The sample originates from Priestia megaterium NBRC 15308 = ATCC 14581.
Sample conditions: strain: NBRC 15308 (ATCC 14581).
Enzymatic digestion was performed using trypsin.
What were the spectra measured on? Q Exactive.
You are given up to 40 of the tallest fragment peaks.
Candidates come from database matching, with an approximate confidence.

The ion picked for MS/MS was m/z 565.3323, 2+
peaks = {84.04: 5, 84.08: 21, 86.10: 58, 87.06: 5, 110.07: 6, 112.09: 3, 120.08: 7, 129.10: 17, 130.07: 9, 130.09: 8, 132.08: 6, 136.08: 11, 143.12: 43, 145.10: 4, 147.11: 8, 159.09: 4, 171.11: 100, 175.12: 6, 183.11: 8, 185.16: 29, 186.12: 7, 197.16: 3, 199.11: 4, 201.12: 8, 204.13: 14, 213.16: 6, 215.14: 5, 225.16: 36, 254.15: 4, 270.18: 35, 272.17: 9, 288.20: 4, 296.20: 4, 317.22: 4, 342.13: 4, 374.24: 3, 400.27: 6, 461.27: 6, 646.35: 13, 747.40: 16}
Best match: VAVITGGASGIGK
Confidence: secure
PTMs: none; Molecular formula: C49H88N14O16; Precursor mass error: -0.2 ppm; Explained intensity: 71%; Cleavages seen: 9 of 12; From protein: Short chain dehydrogenase family protein (BG04_28, A0A0B6AXK1); Position in protein: 6-18; Protein's organism: Priestia megaterium; Observed mass: 1128.650 Da; Order taken from the database: V1-A2, G6-A8
Annotation: {"b2": 171.11, "Imm-L/I": 86.10, "a2": 143.12, "b3": 270.18, "internal VI-CO": 185.16, "Imm-K-NH3": 84.08, "y1-H2O": 129.10, "y9": 747.40, "y2": 204.13, "y8": 646.35, "y1": 147.11, "y1-NH3": 130.09, "y2-H2O": 186.12, "internal VI": 213.16, "y5": 461.27, "internal IT": 215.14, "y3": 317.22, "y4": 374.24}